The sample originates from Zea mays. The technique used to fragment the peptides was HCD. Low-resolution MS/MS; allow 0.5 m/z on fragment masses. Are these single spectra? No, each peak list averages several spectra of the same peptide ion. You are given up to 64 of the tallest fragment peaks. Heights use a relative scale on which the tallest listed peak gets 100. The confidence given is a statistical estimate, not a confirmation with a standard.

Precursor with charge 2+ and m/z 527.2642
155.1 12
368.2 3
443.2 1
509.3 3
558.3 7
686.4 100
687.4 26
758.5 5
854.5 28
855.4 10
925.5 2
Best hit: GAAPAPPSEEK
Confidence: highly likely
Explained intensity: 86%
Interpreted peaks:
y6 686.4
y8 854.5
y9 925.5
b5 368.2
y6 iso1 687.4
y8 iso1 855.4